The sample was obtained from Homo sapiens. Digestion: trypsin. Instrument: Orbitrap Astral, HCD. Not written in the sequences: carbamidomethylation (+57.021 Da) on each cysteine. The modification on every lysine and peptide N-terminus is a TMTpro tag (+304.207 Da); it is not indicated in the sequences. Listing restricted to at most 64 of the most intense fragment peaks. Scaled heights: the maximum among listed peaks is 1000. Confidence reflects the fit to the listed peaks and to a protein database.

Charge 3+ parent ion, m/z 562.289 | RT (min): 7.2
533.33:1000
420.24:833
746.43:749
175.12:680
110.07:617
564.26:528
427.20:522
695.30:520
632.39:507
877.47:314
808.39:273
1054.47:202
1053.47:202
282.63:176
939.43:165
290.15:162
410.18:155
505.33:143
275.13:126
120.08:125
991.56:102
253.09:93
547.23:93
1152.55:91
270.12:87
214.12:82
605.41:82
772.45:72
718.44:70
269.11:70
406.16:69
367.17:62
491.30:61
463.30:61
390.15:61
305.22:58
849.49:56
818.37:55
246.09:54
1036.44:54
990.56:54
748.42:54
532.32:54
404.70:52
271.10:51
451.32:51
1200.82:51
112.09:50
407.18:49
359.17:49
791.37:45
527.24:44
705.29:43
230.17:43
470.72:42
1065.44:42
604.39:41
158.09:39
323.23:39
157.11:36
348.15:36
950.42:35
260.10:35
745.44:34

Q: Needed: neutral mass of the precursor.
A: Neutral mass: 1683.845 Da; formula: (m/z − 1.00728) × 3.

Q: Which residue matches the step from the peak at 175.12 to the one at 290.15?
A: They sit 115.03 apart, and that matches aspartate (D) (residue mass 115.03).

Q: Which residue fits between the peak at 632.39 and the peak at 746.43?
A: Here the gap is 114.04, a match for asparagine (N) with its residue mass of 114.04.

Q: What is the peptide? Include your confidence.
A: DIVNMLMHHDR
How sure: secure, 99%
Other possibilities: none

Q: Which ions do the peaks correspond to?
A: 110.07 [imm H], 112.09 [imm R-NH3], 157.11 [y1-H2O], 158.09 [y1-NH3], 175.12 [y1], 214.12 [int VN], 253.09 [int HD], 269.11 [int MH], 275.13 [int HH], 282.63 [y4++], 290.15 [y2], 348.15 [y5++], 359.17 [int NML], 390.15 [int HHD], 404.70 [y6++], 406.16 [int MHH], 410.18 [y3-NH3], 420.24 [b1], 427.20 [y3], 505.33 [a2], 527.24 [y8++], 533.33 [b2], 547.23 [y4-NH3], 564.26 [y4], 604.39 [a3], 632.39 [b3], 695.30 [y5], 718.44 [a4], 746.43 [b4], 791.37 [y6-NH3], 808.39 [y6], 877.47 [b5], 939.43 [y7], 990.56 [b6], 1036.44 [y8-NH3], 1053.47 [y8], 1054.47 [y8 isotope], 1152.55 [y9]

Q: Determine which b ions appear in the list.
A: b1, b2, b3, b4, b5 and b6.

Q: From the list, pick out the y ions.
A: y1, y2, y3, y4, y5, y6, y7, y8 and y9.